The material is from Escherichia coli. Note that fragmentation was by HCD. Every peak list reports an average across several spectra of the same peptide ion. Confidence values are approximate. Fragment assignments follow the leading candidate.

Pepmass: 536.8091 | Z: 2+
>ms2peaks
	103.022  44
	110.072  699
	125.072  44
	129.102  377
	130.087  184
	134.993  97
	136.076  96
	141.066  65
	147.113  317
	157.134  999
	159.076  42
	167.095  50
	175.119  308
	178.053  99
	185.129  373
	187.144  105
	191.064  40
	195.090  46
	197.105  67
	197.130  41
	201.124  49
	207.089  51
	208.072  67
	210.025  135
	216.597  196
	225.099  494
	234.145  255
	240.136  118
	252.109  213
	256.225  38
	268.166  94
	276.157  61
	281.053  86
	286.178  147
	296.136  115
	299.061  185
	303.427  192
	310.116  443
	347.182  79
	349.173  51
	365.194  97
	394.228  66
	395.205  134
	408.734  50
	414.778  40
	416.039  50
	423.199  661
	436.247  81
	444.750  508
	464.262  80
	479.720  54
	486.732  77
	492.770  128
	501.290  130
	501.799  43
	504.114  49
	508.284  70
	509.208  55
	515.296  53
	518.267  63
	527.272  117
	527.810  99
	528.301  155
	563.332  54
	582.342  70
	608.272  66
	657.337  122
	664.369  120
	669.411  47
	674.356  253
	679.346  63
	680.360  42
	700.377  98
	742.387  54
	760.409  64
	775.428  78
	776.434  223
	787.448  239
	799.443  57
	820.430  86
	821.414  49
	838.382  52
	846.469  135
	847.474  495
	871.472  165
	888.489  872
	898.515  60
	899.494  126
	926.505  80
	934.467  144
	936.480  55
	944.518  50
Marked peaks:
* 147.113 = y1
* 276.157 = y2
* 674.356 = y5
* 787.448 = y6
* 394.228 = y6++
* 888.489 = y7
* 444.750 = y7++
* 501.290 = y8++
* 185.129 = b2
* 286.178 = b3
* 669.411 = b6
* 926.505 = b8
* 129.102 = y1-H2O
* 130.087 = y1-NH3
* 657.337 = y5-NH3
* 871.472 = y7-NH3
* 436.247 = y7-NH3++
* 492.770 = y8-NH3++
* 268.166 = b3-H2O
* 157.134 = a2
* 898.515 = a8
* 527.810 = precursor-H2O++
* 528.301 = precursor-NH3++
* 501.799 = y8++ 13C
Rank 1: AITINRQEK (confidence 0.99)
Modifications: none
Chemical formula: C45H81N15O15
Intensity explained: 40%
Cleavages seen: 7 of 8
Protein's organism: Escherichia coli